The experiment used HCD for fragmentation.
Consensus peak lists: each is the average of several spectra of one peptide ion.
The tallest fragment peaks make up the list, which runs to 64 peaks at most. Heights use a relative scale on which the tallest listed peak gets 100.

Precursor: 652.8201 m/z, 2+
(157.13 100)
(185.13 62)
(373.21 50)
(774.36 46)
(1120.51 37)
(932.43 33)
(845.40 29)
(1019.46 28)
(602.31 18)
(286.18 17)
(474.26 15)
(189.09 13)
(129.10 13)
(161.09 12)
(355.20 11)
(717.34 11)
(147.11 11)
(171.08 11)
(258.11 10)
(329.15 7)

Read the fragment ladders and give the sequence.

The precursor appears at m/z 652.8201 with charge 2+; its neutral mass is 1303.626 Da.

y ladder (C-terminus first), start = water + proton (19.018):
y1 147.11: +128.09 = K
y? 474.26: +327.15 = a gap of unknown composition
y? 602.31: +128.05 = Q
y? 717.34: +115.03 = perhaps D
y? 774.36: +57.02 = G
y? 845.40: +71.04 = A
y? 1019.46: +174.06 = possibly A + C, or S + S
y? 1120.51: +101.05 = T
Remainder from the last y ion to MH+: 184.12 = possibly A + L/I

For the b series, read from the N-terminus and start from a proton (1.007):
b2 185.13: +184.12 = possibly A + L/I
b3 286.18: +101.05 = T
b4 373.21: +87.03 = S
b? 932.43: +559.22 = a gap of unknown composition
Last b ion to MH+ minus water: 354.19 = a gap of unknown composition

The complement of y 845.40 lies 87.03 from b 373.21: S
The complement of y 474.26 lies 101.05 from b 932.43: T
The complement of y 147.11 lies 226.10 from b 932.43: possibly E + P

These steps get as far as [gap 184.12]TSSAG[gap 115.03]QT[gap 226.10]K, leaving the gaps open.

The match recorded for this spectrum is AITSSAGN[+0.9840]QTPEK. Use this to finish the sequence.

184.12: AI, 184.121 by calculation
115.03: N[+0.9840], 115.027 by calculation
226.10: PE, 226.095 by calculation
The whole peptide comes to 1303.626 Da, against 1303.626 measured.

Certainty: 99%
Matched peaks: y1 +K = 147.11 | y4 +TPE = 474.26 | y5 +Q = 602.31 | y6 +N[+0.9840] = 717.34 | y7 +G = 774.36 | y8 +A = 845.40 | y10 +SS = 1019.46 | y11 +T = 1120.51 | b2 +AI = 185.13 | b3 +T = 286.18 | b4 +S = 373.21 | b10 = 932.43 | y1-H2O = 129.10 | b4-H2O = 355.20 | a2 = 157.13 | internal-TS-CO = 161.09 | internal-TS-H2O = 171.08 | internal-TS = 189.09